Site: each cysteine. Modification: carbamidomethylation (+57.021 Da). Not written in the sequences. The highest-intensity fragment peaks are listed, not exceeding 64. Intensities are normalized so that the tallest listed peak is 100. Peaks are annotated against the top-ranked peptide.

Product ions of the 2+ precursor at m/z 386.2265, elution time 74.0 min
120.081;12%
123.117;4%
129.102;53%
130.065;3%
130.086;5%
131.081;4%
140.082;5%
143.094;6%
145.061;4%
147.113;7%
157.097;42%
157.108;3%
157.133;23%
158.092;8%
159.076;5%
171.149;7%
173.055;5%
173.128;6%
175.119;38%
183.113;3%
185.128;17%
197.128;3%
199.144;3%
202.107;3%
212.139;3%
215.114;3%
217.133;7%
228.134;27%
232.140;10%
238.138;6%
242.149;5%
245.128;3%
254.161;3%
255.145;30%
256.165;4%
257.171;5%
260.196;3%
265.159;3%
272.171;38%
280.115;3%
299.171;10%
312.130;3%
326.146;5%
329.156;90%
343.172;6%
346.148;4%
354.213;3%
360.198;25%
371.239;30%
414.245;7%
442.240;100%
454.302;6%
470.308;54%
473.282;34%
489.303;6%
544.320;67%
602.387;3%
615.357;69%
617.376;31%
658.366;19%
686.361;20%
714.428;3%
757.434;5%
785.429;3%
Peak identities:
  175.119 y1
  232.140 y2
  360.198 y3
  473.282 y4
  544.320 y5
  615.357 y6
  157.097 b1
  228.134 b2
  299.171 b3
  157.108 y1-18
  158.092 y1-17
  215.114 y2-17
  343.172 y3-17
  129.102 a1
  256.165 internal-AAL
Candidate: (+43.01)-LAALQGR
Est. probability: 90%
PTMs: carbamylation on the N-terminus | Theoretical neutral mass: 770.4399 Da | Mass error: -1.9 ppm | Bond coverage: 6 of 6 | Measured neutral mass: 770.438 Da | Order not shown by the fragments: none

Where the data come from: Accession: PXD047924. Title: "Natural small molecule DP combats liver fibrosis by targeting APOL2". Species sampled: Homo sapiens. Experimental condition: strain: LX-2; material: hepatic stellate cells (live-cell labeling); comparison: 20 µM DP-PT probe versus 20 µM DP-PT probe plus 100 µM DP. Protease: trypsin. The measurements used Q Exactive as the mass spectrometer and HCD for fragmentation.